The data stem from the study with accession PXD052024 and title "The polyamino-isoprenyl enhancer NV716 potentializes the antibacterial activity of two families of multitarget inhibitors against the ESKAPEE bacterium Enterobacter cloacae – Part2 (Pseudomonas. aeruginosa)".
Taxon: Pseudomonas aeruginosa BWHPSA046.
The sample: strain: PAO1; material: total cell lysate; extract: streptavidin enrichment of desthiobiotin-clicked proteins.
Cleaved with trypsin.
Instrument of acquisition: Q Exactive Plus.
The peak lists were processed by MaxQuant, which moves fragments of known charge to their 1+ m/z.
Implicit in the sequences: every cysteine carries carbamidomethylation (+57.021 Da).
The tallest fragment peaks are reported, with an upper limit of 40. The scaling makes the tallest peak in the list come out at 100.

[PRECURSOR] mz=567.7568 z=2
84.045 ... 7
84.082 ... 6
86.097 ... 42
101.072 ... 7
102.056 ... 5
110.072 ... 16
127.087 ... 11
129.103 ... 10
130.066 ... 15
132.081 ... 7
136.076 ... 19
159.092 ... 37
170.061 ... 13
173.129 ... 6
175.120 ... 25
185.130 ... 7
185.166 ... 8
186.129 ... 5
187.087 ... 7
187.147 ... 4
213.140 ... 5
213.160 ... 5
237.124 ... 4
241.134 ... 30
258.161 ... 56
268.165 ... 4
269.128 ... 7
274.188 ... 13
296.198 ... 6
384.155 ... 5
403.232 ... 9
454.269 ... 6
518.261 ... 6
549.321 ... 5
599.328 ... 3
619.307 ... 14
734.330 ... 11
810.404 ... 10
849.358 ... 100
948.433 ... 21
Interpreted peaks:
| m/z | ion |
|---|---|
| 175.120 | y1 +R |
| 274.188 | y2 +V |
| 403.232 | y3 +E |
| 518.261 | y4 +D |
| 619.307 | y5 +T |
| 734.330 | y6 +D |
| 849.358 | y7 +D |
| 948.433 | y8 +V |
| 258.161 | a2 |
| 84.045 | immonium E-H2O |
| 102.056 | immonium E |
| 159.092 | immonium W |
Peptide: WVDDTDEVR - high
Modifications: none
Molecular formula: C48H71N13O19
Calculated monoisotopic mass: 1133.4989 Da
Bond coverage: 8 of 8
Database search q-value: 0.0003
Measured neutral mass: 1133.499 Da